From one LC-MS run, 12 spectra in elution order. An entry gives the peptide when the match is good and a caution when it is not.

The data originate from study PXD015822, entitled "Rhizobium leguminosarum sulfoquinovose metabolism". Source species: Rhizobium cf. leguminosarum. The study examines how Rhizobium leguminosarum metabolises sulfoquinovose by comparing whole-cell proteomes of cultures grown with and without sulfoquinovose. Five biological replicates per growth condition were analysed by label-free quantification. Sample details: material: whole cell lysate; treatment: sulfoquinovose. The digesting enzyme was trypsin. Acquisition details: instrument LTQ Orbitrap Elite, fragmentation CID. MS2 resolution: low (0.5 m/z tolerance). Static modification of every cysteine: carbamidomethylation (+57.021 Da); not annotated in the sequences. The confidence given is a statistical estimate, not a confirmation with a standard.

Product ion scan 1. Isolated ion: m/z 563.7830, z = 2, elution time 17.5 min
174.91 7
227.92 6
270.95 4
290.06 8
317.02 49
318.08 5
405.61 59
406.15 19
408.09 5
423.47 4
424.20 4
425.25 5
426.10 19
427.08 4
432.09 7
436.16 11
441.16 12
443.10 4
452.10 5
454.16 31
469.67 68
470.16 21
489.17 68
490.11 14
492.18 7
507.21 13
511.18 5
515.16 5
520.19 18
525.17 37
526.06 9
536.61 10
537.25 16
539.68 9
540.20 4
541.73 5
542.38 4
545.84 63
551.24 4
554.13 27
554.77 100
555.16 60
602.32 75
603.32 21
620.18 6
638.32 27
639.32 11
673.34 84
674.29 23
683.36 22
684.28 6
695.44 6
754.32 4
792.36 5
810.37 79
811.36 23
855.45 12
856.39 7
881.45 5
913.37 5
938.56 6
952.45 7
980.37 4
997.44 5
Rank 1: STGAHAIGDAAR (confidence 0.99)
Modifications: none; Elemental formula: C45H75N17O17; Backbone bonds with an ion: 8 of 11
Fragment assignments:
| m/z | ion |
|---|---|
| 432.09 | y4 |
| 489.17 | y5 |
| 602.32 | y6 |
| 673.34 | y7 |
| 810.37 | y8 |
| 938.56 | y10 |
| 469.67 | y10++ |
| 520.19 | y11++ |
| 454.16 | b5 |
| 525.17 | b6 |
| 638.32 | b7 |
| 695.44 | b8 |
| 952.45 | b11 |
| 436.16 | b5-H2O |
| 507.21 | b6-H2O |
| 620.18 | b7-H2O |
| 426.10 | a5 |
| 317.02 | b4 or y3 |
| 405.61 | y8++ or b9++ |
| 441.16 | y9++ or b10++ |
| 554.77 | precursor-H2O++ |
| 490.11 | y5 M+1 |
| 526.06 | b6 M+1 |
| 603.32 | y6 M+1 |
| 639.32 | b7 M+1 |
| 674.29 | y7 M+1 |
| 811.36 | y8 M+1 |

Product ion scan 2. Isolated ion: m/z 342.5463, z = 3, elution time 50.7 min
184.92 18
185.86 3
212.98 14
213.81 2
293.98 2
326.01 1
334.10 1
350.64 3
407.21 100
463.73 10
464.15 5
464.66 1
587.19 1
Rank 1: VILLAHFGR (confidence 0.99)
Modifications: none; Elemental formula: C49H80N14O10; Backbone bonds with an ion: 4 of 8
Fragment assignments:
| m/z | ion |
|---|---|
| 587.19 | y5 |
| 293.98 | y5++ |
| 350.64 | y6++ |
| 407.21 | y7++ |
| 463.73 | y8++ |
| 212.98 | b2 |
| 184.92 | a2 |

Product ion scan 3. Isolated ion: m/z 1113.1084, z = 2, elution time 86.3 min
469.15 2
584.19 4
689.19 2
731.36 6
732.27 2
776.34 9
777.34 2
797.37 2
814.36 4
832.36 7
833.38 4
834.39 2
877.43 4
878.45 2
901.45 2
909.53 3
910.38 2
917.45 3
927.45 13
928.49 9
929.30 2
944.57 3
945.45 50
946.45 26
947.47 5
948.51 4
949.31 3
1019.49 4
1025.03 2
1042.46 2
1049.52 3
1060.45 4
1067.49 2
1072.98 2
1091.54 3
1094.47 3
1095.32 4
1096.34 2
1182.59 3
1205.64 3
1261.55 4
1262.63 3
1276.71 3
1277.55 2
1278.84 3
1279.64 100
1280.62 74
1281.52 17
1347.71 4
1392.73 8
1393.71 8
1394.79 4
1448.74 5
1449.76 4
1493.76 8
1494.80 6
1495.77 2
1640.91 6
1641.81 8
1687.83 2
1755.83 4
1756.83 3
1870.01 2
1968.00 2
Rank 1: KQVIDFTIPYAATPAAFATAK with an M+1 precursor (confidence 0.99)
Modifications: none; Elemental formula: C105H162N24O29; Backbone bonds with an ion: 12 of 20
Fragment assignments:
| m/z | ion |
|---|---|
| 776.34 | y8 |
| 877.43 | y9 |
| 1019.49 | y11 |
| 1182.59 | y12 |
| 1279.64 | y13 |
| 1392.73 | y14 |
| 1493.76 | y15 |
| 1640.91 | y16 |
| 1755.83 | y17 |
| 1968.00 | y19 |
| 584.19 | b5 |
| 731.36 | b6 |
| 832.36 | b7 |
| 945.45 | b8 |
| 1042.46 | b9 |
| 1205.64 | b10 |
| 1276.71 | b11 |
| 1347.71 | b12 |
| 1448.74 | b13 |
| 1687.83 | b16 |
| 1261.55 | y13-H2O |
| 814.36 | b7-H2O |
| 927.45 | b8-H2O |
| 917.45 | a8 |
| 732.27 | b6 M+1 |
| 777.34 | y8 M+1 |
| 833.38 | b7 M+1 |
| 878.45 | y9 M+1 |
| 946.45 | b8 M+1 |
| 1277.55 | b11 M+1 |
| 1280.62 | y13 M+1 |
| 1393.71 | y14 M+1 |
| 1449.76 | b13 M+1 |
| 1494.80 | y15 M+1 |
| 1756.83 | y17 M+1 |

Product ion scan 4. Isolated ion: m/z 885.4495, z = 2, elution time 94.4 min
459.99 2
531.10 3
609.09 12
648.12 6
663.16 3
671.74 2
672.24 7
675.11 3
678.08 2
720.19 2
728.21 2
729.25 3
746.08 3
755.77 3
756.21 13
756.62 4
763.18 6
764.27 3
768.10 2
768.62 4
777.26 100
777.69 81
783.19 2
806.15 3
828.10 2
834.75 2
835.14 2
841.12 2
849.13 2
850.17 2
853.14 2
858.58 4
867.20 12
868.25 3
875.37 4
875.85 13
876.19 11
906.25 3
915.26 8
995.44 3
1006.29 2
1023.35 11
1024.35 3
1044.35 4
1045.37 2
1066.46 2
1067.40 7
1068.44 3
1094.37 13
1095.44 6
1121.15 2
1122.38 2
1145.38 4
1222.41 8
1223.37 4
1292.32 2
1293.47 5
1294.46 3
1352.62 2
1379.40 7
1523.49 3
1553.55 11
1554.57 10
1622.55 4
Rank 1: SQPYAQAFLDSMAIVK with an M+1 precursor (confidence 0.99)
Modifications: none; Elemental formula: C80H125N19O24S; Backbone bonds with an ion: 9 of 15
Fragment assignments:
| m/z | ion |
|---|---|
| 648.12 | y6 |
| 763.18 | y7 |
| 1023.35 | y9 |
| 1094.37 | y10 |
| 1222.41 | y11 |
| 1293.47 | y12 |
| 1553.55 | y14 |
| 777.26 | y14++ |
| 675.11 | b6 |
| 1523.49 | b14 |
| 1622.55 | b15 |
| 728.21 | b7-H2O |
| 875.85 | precursor-H2O++ |
| 764.27 | y7 M+1 |
| 1024.35 | y9 M+1 |
| 1095.44 | y10 M+1 |
| 1223.37 | y11 M+1 |
| 1294.46 | y12 M+1 |
| 1554.57 | y14 M+1 |

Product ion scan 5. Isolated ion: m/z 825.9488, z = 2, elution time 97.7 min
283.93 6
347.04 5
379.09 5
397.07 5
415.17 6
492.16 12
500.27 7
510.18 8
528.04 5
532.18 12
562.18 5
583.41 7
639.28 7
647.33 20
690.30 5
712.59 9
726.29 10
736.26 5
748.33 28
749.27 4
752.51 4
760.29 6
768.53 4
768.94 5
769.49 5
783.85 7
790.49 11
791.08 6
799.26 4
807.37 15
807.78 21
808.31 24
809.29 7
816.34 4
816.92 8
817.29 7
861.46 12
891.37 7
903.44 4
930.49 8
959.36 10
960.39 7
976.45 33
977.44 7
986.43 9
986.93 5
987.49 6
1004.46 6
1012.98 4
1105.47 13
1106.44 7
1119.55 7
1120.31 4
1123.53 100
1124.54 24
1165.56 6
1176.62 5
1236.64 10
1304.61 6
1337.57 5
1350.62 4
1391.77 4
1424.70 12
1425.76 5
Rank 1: LLSTIFDLTDGQSLK (confidence 0.99)
Modifications: none; Elemental formula: C74H123N17O25; Backbone bonds with an ion: 13 of 14
Fragment assignments:
| m/z | ion |
|---|---|
| 532.18 | y5 |
| 647.33 | y6 |
| 748.33 | y7 |
| 861.46 | y8 |
| 976.45 | y9 |
| 1123.53 | y10 |
| 1236.64 | y11 |
| 1337.57 | y12 |
| 1424.70 | y13 |
| 769.49 | y14++ |
| 415.17 | b4 |
| 790.49 | b7 |
| 903.44 | b8 |
| 1004.46 | b9 |
| 1119.55 | b10 |
| 1176.62 | b11 |
| 1304.61 | b12 |
| 1391.77 | b13 |
| 959.36 | y9-NH3 |
| 1105.47 | y10-H2O |
| 510.18 | b5-H2O |
| 986.43 | b9-H2O |
| 500.27 | a5 |
| 816.92 | precursor-H2O++ |
| 749.27 | y7 M+1 |
| 960.39 | y9-NH3 M+1 |
| 977.44 | y9 M+1 |
| 1124.54 | y10 M+1 |
| 1425.76 | y13 M+1 |

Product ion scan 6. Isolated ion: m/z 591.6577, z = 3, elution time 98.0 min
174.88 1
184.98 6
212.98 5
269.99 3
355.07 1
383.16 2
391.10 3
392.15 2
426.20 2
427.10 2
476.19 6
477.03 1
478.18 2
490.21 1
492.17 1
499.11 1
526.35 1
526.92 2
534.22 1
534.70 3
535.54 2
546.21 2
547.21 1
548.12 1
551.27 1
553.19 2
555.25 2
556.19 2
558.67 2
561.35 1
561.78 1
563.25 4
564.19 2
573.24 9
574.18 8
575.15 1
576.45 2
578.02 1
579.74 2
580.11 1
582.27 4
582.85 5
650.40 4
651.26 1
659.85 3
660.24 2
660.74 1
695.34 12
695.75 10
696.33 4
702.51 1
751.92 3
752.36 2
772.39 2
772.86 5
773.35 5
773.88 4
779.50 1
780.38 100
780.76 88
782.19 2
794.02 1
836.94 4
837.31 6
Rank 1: VLGLAEFMNFPGVIHK with an M+1 precursor (confidence 0.50); or VIGLAEFMNFPGVIHK with an M+1 precursor (confidence 0.50)
I/L variants: identical fragment masses.
Fragment assignments, assuming the first:
| m/z | ion |
|---|---|
| 650.40 | y6 |
| 659.85 | y11++ |
| 695.34 | y12++ |
| 751.92 | y13++ |
| 780.38 | y14++ |
| 836.94 | y15++ |
| 212.98 | b2 |
| 269.99 | b3 |
| 478.18 | y4-H2O |
| 184.98 | a2 |
| 651.26 | y6 M+1 |

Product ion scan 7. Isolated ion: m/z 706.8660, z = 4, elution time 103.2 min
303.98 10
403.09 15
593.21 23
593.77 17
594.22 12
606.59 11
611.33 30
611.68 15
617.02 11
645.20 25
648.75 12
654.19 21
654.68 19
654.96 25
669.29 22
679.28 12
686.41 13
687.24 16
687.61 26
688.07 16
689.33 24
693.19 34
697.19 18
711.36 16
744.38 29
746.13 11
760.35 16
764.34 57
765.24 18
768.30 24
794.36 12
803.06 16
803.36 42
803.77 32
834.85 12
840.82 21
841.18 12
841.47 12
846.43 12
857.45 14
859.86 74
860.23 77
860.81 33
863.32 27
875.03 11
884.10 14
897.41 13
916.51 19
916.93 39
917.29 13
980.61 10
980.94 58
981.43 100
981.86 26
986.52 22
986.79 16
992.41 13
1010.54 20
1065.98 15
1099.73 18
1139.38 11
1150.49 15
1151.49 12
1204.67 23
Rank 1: TTHEVLGELGIKDDPLLEVAM[Oxidation]ELER with an M+1 precursor (confidence 0.99)
Modifications: oxidation on M21; Elemental formula: C122H203N31O43S; Backbone bonds with an ion: 9 of 24
Fragment assignments:
| m/z | ion |
|---|---|
| 303.98 | y2 |
| 693.19 | y5 |
| 764.34 | y6 |
| 863.32 | y7 |
| 992.41 | y8 |
| 1150.49 | b11 |
| 697.19 | b13++ |
| 803.77 | b15++ |
| 860.23 | b16++ |
| 916.93 | b17++ |
| 981.43 | b18++ |
| 1065.98 | b20++ |
| 765.24 | y6 M+1 |
| 1151.49 | b11 M+1 |

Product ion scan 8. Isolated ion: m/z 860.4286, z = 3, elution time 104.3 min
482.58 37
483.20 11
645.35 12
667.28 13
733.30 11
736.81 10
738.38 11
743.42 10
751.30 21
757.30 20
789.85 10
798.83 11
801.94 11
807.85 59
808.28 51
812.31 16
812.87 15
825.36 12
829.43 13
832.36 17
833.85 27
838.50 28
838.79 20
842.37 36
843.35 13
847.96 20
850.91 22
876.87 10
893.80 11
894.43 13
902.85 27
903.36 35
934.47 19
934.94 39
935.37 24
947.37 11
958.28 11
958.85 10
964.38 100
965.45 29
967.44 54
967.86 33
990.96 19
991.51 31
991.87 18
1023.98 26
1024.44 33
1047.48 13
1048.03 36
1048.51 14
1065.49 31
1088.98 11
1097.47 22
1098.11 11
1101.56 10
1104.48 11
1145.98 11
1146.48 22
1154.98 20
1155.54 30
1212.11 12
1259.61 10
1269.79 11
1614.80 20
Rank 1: GVLDFLEEPIRDETPEAYESLR with an M+1 precursor (confidence 0.35); or GVIDFLEEPIRDETPEAYESLR with an M+1 precursor (confidence 0.30); or GVLDFIEEPIRDETPEAYESLR with an M+1 precursor (confidence 0.30)
I/L variants: identical fragment masses.
Fragment assignments, assuming the first:
| m/z | ion |
|---|---|
| 667.28 | y5 |
| 738.38 | y6 |
| 964.38 | y8 |
| 482.58 | y8++ |
| 1065.49 | y9 |
| 733.30 | y12++ |
| 789.85 | y13++ |
| 838.50 | y14++ |
| 902.85 | y15++ |
| 967.44 | y16++ |
| 1024.44 | y17++ |
| 1097.47 | y18++ |
| 1155.54 | y19++ |
| 645.35 | b6 |
| 1269.79 | b11 |
| 757.30 | b13++ |
| 1614.80 | b14 |
| 807.85 | b14++ |
| 1047.48 | y9-H2O |
| 1048.51 | y9-NH3 |
| 798.83 | b14-H2O++ |
| 947.37 | y8-NH3 or b17-H2O++ |
| 1145.98 | b20++ or y19-H2O++ |
| 965.45 | y8 M+1 |

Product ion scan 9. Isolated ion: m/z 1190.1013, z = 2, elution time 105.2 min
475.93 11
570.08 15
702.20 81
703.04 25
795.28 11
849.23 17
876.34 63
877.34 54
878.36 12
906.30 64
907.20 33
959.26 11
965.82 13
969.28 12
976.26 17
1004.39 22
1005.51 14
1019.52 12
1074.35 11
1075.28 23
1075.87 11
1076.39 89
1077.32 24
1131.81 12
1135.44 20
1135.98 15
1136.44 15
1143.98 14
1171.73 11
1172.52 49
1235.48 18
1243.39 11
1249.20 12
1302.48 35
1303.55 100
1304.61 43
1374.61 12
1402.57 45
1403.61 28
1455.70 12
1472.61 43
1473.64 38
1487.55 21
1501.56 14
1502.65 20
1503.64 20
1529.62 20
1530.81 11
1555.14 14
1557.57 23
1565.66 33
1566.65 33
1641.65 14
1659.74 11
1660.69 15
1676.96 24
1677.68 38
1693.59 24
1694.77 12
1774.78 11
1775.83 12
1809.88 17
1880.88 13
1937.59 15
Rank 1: AAQDIADGAYVN[Deamidated]LGIGFPEMVAR (confidence 0.90)
Modifications: deamidation on N12; Elemental formula: C105H163N27O34S; Backbone bonds with an ion: 12 of 22
Fragment assignments:
| m/z | ion |
|---|---|
| 702.20 | y6 |
| 849.23 | y7 |
| 906.30 | y8 |
| 1019.52 | y9 |
| 1076.39 | y10 |
| 1403.61 | y13 |
| 1566.65 | y14 |
| 1694.77 | y16 |
| 1809.88 | y17 |
| 1880.88 | y18 |
| 570.08 | b6 |
| 976.26 | b10 |
| 1075.28 | b11 |
| 1303.55 | b13 |
| 1677.68 | b17 |
| 1774.78 | b18 |
| 795.28 | b9-H2O |
| 959.26 | b10-NH3 |
| 1659.74 | b17-H2O |
| 1660.69 | b17-NH3 |
| 1502.65 | a16 |
| 1172.52 | y11-NH3 or b12-H2O |
| 703.04 | y6 M+1 |
| 907.20 | y8 M+1 |
| 1077.32 | y10 M+1 |
| 1775.83 | b18 M+1 |

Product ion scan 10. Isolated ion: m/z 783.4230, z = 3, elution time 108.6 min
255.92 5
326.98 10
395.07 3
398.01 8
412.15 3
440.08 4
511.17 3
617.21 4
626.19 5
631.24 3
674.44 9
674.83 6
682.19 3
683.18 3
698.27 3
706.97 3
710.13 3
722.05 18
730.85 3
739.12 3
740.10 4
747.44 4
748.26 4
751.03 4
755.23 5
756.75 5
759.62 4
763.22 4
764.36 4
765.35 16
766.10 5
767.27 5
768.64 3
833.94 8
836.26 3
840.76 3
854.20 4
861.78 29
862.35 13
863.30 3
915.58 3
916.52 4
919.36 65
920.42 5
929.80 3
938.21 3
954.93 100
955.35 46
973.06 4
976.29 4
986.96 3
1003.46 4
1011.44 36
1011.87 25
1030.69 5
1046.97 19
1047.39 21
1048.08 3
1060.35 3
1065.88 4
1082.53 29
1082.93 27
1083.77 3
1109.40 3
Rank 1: AIAALADPVGEVIAAWDRPN[Deamidated]GLK (confidence 0.55)
Fragment assignments:
| m/z | ion |
|---|---|
| 861.78 | y16++ |
| 919.36 | y17++ |
| 954.93 | y18++ |
| 1011.44 | y19++ |
| 1047.39 | y20++ |
| 1082.53 | y21++ |
| 722.05 | y21+++ |
| 255.92 | b3 |
| 326.98 | b4 |
| 440.08 | b5 |
| 626.19 | b7 |

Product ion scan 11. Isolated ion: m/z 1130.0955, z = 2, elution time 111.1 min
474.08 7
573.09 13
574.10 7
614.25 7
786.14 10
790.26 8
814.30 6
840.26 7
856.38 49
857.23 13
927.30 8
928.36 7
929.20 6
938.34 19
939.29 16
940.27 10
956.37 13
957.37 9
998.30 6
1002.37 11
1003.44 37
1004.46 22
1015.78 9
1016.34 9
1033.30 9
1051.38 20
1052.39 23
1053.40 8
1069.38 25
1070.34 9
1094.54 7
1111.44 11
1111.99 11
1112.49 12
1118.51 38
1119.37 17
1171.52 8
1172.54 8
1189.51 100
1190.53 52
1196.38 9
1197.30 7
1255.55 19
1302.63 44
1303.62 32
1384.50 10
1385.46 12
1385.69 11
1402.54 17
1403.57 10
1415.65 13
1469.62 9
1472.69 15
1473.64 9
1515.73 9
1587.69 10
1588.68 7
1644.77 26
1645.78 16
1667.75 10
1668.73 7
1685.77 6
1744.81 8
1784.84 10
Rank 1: VINTWGDGLIADFPSVVEAVR with an M+1 precursor (confidence 0.99)
Modifications: none; Elemental formula: C103H160N26O31; Backbone bonds with an ion: 11 of 20
Fragment assignments:
| m/z | ion |
|---|---|
| 474.08 | y4 |
| 573.09 | y5 |
| 856.38 | y8 |
| 1003.44 | y9 |
| 1118.51 | y10 |
| 1189.51 | y11 |
| 1302.63 | y12 |
| 1415.65 | y13 |
| 1472.69 | y14 |
| 1587.69 | y15 |
| 1644.77 | y16 |
| 614.25 | b5 |
| 786.14 | b7 |
| 956.37 | b9 |
| 1069.38 | b10 |
| 1255.55 | b12 |
| 1402.54 | b13 |
| 1685.77 | b16 |
| 1784.84 | b17 |
| 1171.52 | y11-H2O |
| 1172.54 | y11-NH3 |
| 938.34 | b9-H2O |
| 1051.38 | b10-H2O |
| 1052.39 | b10-NH3 |
| 1384.50 | b13-H2O |
| 1667.75 | b16-H2O |
| 1112.49 | a11 |
| 574.10 | y5 M+1 |
| 857.23 | y8 M+1 |
| 957.37 | b9 M+1 |
| 1004.46 | y9 M+1 |
| 1053.40 | b10-NH3 M+1 |
| 1070.34 | b10 M+1 |
| 1119.37 | y10 M+1 |
| 1190.53 | y11 M+1 |
| 1303.62 | y12 M+1 |
| 1403.57 | b13 M+1 |
| 1473.64 | y14 M+1 |
| 1588.68 | y15 M+1 |
| 1645.78 | y16 M+1 |

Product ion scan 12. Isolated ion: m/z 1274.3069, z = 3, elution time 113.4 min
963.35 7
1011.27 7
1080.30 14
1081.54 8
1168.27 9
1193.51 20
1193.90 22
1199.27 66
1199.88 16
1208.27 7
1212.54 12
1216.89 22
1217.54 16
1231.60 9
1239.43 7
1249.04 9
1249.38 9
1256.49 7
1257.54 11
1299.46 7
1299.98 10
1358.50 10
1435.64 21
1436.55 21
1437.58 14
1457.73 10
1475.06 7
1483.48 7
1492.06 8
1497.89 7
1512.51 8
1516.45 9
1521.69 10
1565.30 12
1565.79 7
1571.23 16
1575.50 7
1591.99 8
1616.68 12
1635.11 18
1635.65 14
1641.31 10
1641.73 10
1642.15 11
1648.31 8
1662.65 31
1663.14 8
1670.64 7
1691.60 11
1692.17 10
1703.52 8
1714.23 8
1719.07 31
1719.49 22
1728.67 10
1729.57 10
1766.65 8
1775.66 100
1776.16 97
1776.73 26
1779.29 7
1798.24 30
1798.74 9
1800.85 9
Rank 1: no confident match